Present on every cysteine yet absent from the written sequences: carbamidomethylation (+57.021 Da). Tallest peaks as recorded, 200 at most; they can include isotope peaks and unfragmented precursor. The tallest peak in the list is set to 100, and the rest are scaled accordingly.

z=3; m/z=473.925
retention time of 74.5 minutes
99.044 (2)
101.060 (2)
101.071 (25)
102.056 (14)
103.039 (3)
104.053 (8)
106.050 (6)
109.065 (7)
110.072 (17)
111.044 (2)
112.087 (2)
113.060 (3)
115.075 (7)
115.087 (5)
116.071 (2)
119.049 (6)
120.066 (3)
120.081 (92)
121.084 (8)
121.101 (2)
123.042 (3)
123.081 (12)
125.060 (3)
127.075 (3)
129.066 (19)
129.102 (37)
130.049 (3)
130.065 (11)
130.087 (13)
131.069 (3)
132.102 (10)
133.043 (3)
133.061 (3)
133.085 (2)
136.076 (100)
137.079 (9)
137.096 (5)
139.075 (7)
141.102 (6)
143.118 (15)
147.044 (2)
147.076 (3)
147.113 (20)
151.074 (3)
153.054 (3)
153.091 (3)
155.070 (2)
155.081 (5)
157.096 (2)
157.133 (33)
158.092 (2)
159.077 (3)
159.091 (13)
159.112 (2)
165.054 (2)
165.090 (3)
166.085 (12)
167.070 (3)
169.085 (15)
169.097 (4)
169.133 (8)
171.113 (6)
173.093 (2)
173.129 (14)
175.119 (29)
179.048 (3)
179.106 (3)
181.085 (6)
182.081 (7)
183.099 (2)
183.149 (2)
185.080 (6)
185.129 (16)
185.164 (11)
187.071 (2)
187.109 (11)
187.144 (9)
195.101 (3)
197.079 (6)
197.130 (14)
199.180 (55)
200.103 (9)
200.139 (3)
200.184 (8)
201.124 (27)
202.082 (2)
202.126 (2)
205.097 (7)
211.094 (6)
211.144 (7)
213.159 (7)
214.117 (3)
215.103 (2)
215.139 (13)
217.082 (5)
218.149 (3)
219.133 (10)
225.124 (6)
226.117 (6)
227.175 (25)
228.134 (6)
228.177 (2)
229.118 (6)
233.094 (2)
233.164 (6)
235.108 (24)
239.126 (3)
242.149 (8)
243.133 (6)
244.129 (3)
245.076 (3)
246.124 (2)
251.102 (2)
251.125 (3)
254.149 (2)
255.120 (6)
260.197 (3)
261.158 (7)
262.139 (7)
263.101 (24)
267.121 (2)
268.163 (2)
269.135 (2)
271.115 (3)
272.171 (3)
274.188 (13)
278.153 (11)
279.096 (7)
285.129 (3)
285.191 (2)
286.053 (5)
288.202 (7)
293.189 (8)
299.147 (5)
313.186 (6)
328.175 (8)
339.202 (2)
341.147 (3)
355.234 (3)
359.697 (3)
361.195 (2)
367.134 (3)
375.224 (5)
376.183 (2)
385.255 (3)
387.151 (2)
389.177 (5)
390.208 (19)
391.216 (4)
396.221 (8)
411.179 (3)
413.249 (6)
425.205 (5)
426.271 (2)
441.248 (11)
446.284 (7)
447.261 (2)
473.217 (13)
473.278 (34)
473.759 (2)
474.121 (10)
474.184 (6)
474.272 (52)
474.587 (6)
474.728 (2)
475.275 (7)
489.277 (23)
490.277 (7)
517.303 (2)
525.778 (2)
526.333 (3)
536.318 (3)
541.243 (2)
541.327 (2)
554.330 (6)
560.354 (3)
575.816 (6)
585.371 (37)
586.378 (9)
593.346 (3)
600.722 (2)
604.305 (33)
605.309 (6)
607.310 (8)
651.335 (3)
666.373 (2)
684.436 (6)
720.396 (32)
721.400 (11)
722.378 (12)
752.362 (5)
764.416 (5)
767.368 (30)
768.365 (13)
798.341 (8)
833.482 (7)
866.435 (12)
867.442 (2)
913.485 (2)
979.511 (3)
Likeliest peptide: GAAGALLVYDVTNR - 99%
Modified residues: none; Calculated mass: 1418.7518 Da; Matched intensity: 22%; Taxon: Giardia intestinalis; Order not fixed by the main ion series: G1-A2, G4-L6, T12-N13
Fragment ions:
  136.076 imm(Y)
  604.305 y5
  767.368 y6
  175.119 y1
  101.071 a2
  489.277 y4
  390.208 y3
  129.066 b2
  768.365 y6 M+1
  866.435 y7
  441.248 b6
  200.103 b3
  137.079 imm(Y) M+1
  242.149 internal GAL
  490.277 y4 M+1
  605.309 y5 M+1
  313.186 internal AGAL
  554.330 b7
  413.249 a6
  425.205 y7-NH3²⁺
  526.333 a7
  536.318 b7-H2O
  355.234 internal GALL
  158.092 y1-NH3
  913.485 b10-H2O
  867.442 y7 M+1
  112.087 imm(R-NH3)

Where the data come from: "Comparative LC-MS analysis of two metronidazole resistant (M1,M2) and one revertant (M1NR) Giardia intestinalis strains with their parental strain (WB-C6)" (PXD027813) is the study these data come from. The sample derives from Giardia lamblia ATCC 50803. Experimental condition: material: trophozoite cells; medium: TYI-S-33; strain: WB-C6; genotype: parental, metronidazole sensitive. Proteins were subjected to digestion with trypsin. Run on Q Exactive Plus, fragmented with HCD.